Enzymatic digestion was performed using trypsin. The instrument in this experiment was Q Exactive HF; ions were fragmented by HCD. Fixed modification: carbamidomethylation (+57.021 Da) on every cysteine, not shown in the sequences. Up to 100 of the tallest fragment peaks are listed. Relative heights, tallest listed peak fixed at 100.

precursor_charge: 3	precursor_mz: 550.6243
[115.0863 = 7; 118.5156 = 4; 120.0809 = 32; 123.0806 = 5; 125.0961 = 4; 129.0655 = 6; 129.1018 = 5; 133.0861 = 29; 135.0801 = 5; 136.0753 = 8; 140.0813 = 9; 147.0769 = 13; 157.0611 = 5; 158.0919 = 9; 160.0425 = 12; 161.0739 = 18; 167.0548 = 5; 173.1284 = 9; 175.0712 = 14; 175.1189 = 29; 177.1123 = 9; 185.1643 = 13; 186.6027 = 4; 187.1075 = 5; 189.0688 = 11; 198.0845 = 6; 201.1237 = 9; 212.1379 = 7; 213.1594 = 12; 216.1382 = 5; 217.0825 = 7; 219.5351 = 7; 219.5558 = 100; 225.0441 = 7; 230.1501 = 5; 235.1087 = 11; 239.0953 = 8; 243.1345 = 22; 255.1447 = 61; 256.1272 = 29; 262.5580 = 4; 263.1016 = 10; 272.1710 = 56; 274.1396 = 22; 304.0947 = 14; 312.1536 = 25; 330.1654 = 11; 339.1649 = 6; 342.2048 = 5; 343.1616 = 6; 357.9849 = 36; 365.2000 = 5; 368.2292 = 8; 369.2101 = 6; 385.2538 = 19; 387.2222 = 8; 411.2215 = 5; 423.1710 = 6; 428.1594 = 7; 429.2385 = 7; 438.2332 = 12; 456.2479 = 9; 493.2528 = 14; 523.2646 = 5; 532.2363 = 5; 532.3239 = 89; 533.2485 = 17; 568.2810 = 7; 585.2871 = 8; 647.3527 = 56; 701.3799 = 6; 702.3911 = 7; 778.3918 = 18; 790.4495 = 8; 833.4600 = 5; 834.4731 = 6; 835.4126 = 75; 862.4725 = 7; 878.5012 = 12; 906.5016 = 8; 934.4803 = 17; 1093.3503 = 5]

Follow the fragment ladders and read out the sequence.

Precursor neutral mass is 1648.851 Da (m/z 550.6243, charge state 3+).

y ions read from the C-terminal end; the starting point is water plus a proton (19.018):
y1 175.1189: +156.1011 = R
y2 272.1710: +97.0521 = P
y3 385.2538: +113.0828 = L/I
y4 532.3239: +147.0701 = F
y5 647.3527: +115.0288 = D
y6 778.3918: +131.0391 = M
y7 835.4126: +57.0208 = G
y8 934.4803: +99.0677 = V
MH+ minus the last y ion: 715.38 = residues left unassigned

b-ion ladder, read starting at the N-terminus, from a single proton (1.007):
b2 175.0712: +174.0639 = maybe S + S
b3 274.1396: +99.0684 = V
b4 387.2222: +113.0826 = L/I

Given the precursor mass, the b ion at 387.2222 and the y ion at 934.4803 break bonds that are 329.16 apart: residues left unassigned

These steps get as far as (174.0639 Da)VL(329.16 Da)VGMDFLPR, leaving the gaps open. Leu and Ile weigh the same, so both are written L.

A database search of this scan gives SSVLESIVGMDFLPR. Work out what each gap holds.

174.0639: SS, 174.064 by calculation
329.16: ESI, 329.159 by calculation
Calculated mass 1648.849 Da; observed 1648.851 Da.

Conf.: 99%
Annotated peaks: y4 (532.3239), y7 (835.4126), y2-NH3 (255.1447), y5 (647.3527), y2 (272.1710), F immonium (120.0809), b3-H2O (256.1272), y1 (175.1189), LES-H2O internal (312.1536), LE internal (243.1345), b3 (274.1396), y3 (385.2538), y6 (778.3918), GM-CO internal (161.0739), y8 (934.4803), GMD internal (304.0947), b2 (175.0712), a2 (147.0769), VL-CO internal (185.1643), VL internal (213.1594), DF-CO internal (235.1087), GM internal (189.0688), LES internal (330.1654), DF internal (263.1016), SI-CO internal (173.1284), SI internal (201.1237), y1-NH3 (158.0919), b4 (387.2222), y3-NH3 (368.2292), b6-H2O (585.2871), ES internal (217.0825), b4-H2O (369.2101), SV internal (187.1075), VLE internal (342.2048), b2-H2O (157.0611)